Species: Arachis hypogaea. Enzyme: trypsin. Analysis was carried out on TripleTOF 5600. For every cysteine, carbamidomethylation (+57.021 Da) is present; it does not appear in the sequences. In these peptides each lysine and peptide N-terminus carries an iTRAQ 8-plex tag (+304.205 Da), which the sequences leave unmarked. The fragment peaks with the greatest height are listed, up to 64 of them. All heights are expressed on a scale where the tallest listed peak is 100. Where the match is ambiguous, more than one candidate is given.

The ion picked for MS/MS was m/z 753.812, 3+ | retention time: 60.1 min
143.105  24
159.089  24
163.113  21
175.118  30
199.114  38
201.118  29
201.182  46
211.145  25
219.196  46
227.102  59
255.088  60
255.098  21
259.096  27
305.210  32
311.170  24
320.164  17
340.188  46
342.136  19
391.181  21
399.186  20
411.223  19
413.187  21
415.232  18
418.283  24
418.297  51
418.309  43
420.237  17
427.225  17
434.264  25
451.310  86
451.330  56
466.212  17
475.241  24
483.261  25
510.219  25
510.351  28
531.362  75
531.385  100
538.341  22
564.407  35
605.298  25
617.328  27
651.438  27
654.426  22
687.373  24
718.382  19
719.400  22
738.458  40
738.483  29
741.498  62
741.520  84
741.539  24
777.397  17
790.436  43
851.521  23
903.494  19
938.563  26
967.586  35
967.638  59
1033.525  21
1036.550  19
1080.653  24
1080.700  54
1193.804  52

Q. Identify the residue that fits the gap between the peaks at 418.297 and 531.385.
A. The separation is 113.088, consistent with leucine or isoleucine (L/I) at residue mass 113.084.

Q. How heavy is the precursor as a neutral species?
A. Subtract 1.00728 from the m/z and multiply the result by 3: 2258.414 Da.

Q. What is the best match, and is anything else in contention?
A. LLPLPELLQSISSIK (0.99)

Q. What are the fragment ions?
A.
mz,ion
340.19,internal LPE
418.30,b1
451.31,y1
531.39,b2
564.41,y2
651.44,y3
738.46,y4
741.52,b4
1080.70,b7
1193.80,b8

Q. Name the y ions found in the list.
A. y1, y2, y3 and y4.

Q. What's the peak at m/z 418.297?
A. Ion b1 is the peak at m/z 418.297: the first residue (L), charge 1+.

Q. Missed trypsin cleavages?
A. There are none.